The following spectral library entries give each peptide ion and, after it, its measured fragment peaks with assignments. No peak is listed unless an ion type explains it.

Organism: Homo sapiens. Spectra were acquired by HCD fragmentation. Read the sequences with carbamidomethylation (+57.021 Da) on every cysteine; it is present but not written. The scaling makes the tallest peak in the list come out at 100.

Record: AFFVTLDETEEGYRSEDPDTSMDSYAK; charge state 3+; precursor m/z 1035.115
120.081=98(immonium F) 129.102=16(y1-H2O) 136.076=11(immonium Y) 147.113=14(y1) 191.118=90(a2)
201.123=13(y2-NH3) 218.150=24(y2) 219.113=100(b2) 219.149=36(FV-CO internal) 247.144=16(FV internal)
295.144=13(FF internal) 330.182=12(FVT-H2O internal) 334.108=8(SMD internal) 348.192=16(FVT internal) 366.181=80(b3)
381.213=19(y3) 468.245=38(y4) 583.272=24(y5) 714.313=8(y6) 801.351=14(y7)
902.395=32(y8) 1090.958=11(y19²⁺) 1114.472=68(y10) 1212.981=30(y21²⁺) 1320.049=42(y23²⁺)
Confidence: very high

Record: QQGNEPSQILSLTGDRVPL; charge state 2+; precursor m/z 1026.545
199.108=7(EP-CO internal) 227.103=8(EP internal) 229.155=82(y2) 239.114=9(b2-H2O) 240.098=33(b2-NH3)
244.093=8(NE internal) 257.124=11(b2) 295.141=11(PSQ-H2O internal) 297.120=7(b3-NH3) 301.114=12(GNE internal)
313.151=23(PSQ internal) 410.178=7(b4-H2O) 411.162=26(b4-NH3) 426.235=17(PSQI internal) 484.325=23(y4)
539.225=22(b5-H2O) 539.321=15(PSQIL internal) 540.206=100(b5-NH3) 557.231=11(b5) 656.373=42(y6)
757.422=55(y7) 870.507=23(y8) 957.539=73(y9) 965.434=27(b9-NH3) 1017.540=49(precursor-H2O²⁺)
1018.038=72(precursor-H2O²⁺ isotope) 1070.623=59(y10) 1078.519=7(b10-NH3) 1183.710=26(y11) 1311.771=9(y12)
1495.850=63(y14) 1795.963=8(y17) 1806.895=10(b17-NH3)
Confidence: very high

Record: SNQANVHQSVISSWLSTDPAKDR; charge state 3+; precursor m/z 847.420
110.072=31(immonium H) 159.092=77(immonium W) 173.129=14(IS-CO internal) 175.119=34(y1) 186.088=16(AN internal)
201.123=14(IS internal) 202.082=12(b2) 213.087=17(DP internal) 293.669=19(y5²⁺) 330.141=16(b3)
445.222=18(y8²⁺) 586.332=100(y5) 681.841=12(y12²⁺) 701.360=14(y6) 751.357=12(b7)
802.397=20(y7) 841.747=24(precursor-NH3³⁺) 889.437=95(y8) 963.981=20(y17²⁺) 964.484=27(y17²⁺ isotope)
1002.517=44(y9) 1065.516=15(b10) 1178.589=28(b11) 1275.639=12(y11) 1352.670=14(b13)
1362.669=15(y12)
Confidence: very high

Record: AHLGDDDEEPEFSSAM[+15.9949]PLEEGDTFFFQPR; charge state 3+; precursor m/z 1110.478
120.081=20(immonium F) 175.119=9(y1) 183.149=19(PL-CO internal) 199.108=9(EP-CO internal) 209.103=31(b2)
211.145=14(PL internal) 227.103=17(EP internal) 228.097=6(SSA-H2O internal) 245.096=5(M[+15.9949]P internal) 246.107=5(SSA internal)
255.145=6(y2-NH3) 259.093=6(EE internal) 272.172=35(y2) 322.188=8(b3) 340.187=17(PLE internal)
358.180=4(M[+15.9949]PL internal) 374.171=11(PEF internal) 393.144=6(SSAM[+15.9949] internal) 400.230=12(y3) 461.204=9(PEFS internal)
469.231=9(PLEE internal) 540.218=5(b10²⁺) 547.298=16(y4) 604.739=8(b11²⁺) 609.267=5(b6)
641.280=9(PLEEGD internal) 678.277=6(b12²⁺) 694.368=15(y5) 724.299=8(b7) 791.820=4(b15-H2O²⁺)
791.888=11(y13²⁺) 841.440=13(y6) 853.336=10(b8) 865.402=6(y14²⁺) 874.342=5(b16²⁺)
942.484=37(y7) 964.371=9(b9-H2O) 982.376=86(b9) 1057.519=8(y8) 1079.437=5(b10)
1114.530=44(y9) 1208.469=32(b11) 1243.576=35(y10) 1354.620=6(y11-H2O) 1355.583=9(y11-NH3)
1372.616=44(y11) 1582.757=100(y13) 1747.671=15(b16)
Confidence: very high

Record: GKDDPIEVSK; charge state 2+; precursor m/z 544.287
129.102=100(y1-H2O) 130.086=4(y1-NH3) 147.113=15(y1) 169.097=23(b2-NH3) 186.124=37(b2)
213.087=3(DP internal) 216.134=4(y2-H2O) 234.145=23(y2) 283.142=7(b3-H2O) 301.150=12(b3)
333.213=14(y3) 340.187=13(PIE internal) 416.178=28(b4) 439.255=7(PIEV internal) 441.199=4(DDPI internal)
462.255=10(y4) 535.280=3(precursor-H2O²⁺) 535.777=4(precursor-NH3²⁺) 626.316=4(b6) 672.393=74(y6)
755.361=8(b7) 787.423=17(y7) 854.431=3(b8) 902.448=60(y8)
Confidence: very high

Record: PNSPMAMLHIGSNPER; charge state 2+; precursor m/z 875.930
110.073=17(immonium H) 175.121=18(y1) 212.106=29(b2) 299.139=33(b3) 401.220=32(y3)
455.237=8(y8²⁺) 515.260=5(y4) 581.249=6(b6-NH3) 598.267=5(b6) 602.297=14(y5)
659.320=100(y6) 726.866=51(y13²⁺) 729.321=6(b7) 755.380=5(y7-NH3) 761.376=8(y14-H2O²⁺)
770.384=35(y14²⁺) 772.404=65(y7) 827.407=17(y15²⁺) 866.930=7(precursor-H2O²⁺) 867.427=27(precursor-NH3²⁺)
909.464=91(y8) 979.464=8(b9) 1092.550=15(b10) 1153.600=28(y10) 1224.626=24(y11)
1452.730=54(y13) 1539.774=7(y14) 1540.768=8(y14 isotope) 1750.864=15(precursor)
Confidence: very high